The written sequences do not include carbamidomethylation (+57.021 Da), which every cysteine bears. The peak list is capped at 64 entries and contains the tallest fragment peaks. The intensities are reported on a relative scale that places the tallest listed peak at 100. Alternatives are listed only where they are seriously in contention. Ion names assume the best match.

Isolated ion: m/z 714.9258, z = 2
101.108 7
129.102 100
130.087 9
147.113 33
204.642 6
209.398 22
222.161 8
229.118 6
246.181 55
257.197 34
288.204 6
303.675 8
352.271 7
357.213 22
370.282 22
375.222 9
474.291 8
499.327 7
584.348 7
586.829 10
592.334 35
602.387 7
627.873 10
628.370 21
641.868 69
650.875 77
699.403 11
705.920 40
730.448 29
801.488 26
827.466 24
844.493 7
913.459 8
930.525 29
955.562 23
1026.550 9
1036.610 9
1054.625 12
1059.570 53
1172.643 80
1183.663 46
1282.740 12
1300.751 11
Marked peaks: 129.10 y1-18; 1172.64 y11; 650.88 y12^2+; 641.87 b12^2+; 1059.57 y10; 705.92 precursor-18^2+; 257.20 b2; 147.11 y1; 370.28 b3; 1282.74 b12; 1300.75 y12; 586.83 y11^2+; 130.09 y1-17; 101.11 a1; 352.27 b3-18
Top hit: KKLPPGANPEHLK
Confidence: probable, 90%
Lower-ranked matches: -
Modifications: none; Chemical formula: C65H109N19O17; Theoretical neutral mass: 1427.8249 Da; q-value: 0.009; Neutral mass: 1427.837 Da; Order taken from the database: P4-L12

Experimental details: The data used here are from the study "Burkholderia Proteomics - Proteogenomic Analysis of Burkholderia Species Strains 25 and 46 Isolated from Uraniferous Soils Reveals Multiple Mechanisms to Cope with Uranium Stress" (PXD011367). Material from Burkholderia sp. H5.7(2011) was analysed. The sample was digested using trypsin. Mass spectrometer: Q Exactive.